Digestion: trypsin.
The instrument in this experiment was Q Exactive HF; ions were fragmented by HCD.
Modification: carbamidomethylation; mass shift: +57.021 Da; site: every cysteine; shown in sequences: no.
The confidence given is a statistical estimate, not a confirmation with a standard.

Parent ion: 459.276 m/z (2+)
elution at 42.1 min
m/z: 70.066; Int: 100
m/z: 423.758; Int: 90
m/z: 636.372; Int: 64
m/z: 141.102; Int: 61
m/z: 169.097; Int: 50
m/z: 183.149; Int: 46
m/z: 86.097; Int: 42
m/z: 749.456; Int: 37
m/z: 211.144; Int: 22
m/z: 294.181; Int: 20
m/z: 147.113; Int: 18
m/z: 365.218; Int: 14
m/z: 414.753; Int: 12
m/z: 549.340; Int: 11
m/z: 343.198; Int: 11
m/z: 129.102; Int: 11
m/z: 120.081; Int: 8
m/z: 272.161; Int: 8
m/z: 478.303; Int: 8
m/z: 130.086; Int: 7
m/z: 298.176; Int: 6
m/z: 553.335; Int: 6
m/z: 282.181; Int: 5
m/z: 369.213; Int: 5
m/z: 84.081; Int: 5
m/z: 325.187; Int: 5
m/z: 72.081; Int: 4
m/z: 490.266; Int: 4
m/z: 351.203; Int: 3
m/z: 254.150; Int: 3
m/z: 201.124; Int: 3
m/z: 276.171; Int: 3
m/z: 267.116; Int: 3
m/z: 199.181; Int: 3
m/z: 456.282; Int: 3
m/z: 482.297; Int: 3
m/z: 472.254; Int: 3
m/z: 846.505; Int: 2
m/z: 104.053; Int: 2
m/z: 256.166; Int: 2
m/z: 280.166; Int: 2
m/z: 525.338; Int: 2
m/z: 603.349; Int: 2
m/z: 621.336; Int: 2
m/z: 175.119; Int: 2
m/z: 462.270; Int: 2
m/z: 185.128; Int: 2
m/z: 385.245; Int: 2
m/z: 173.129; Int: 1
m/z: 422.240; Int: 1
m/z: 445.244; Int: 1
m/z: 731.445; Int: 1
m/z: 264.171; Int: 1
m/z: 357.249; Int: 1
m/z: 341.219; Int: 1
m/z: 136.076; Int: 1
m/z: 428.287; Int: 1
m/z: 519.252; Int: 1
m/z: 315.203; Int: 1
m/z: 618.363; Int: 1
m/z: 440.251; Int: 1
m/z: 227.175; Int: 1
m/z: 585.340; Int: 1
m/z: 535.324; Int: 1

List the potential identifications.
APLSALAFK, probability 0.99

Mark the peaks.
  147.113 y1
  294.181 y2
  365.218 y3
  478.303 y4
  549.340 y5
  636.372 y6
  749.456 y7
  846.505 y8
  423.758 y8²⁺
  169.097 b2
  282.181 b3
  369.213 b4
  440.251 b5
  553.335 b6
  129.102 y1-H2O
  130.086 y1-NH3
  276.171 y2-H2O
  618.363 y6-H2O
  731.445 y7-H2O
  414.753 y8-H2O²⁺
  264.171 b3-H2O
  351.203 b4-H2O
  422.240 b5-H2O
  535.324 b6-H2O
  141.102 a2
  341.219 a4
  525.338 a6
  173.129 int LS-CO
  183.149 int PL-CO
  185.128 int AL
  201.124 int LS
  211.144 int PL
  254.150 int LSA-H2O
  256.166 int ALA
  272.161 int LSA
  280.166 int PLS-H2O
  298.176 int PLS
  343.198 int SALA
  385.245 int LSAL
  482.297 int PLSAL
  70.066 imm P
  84.081 imm K-NH3
  86.097 imm L/I
  120.081 imm F

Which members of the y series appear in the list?
y1, y2, y3, y4, y5, y6, y7 and y8.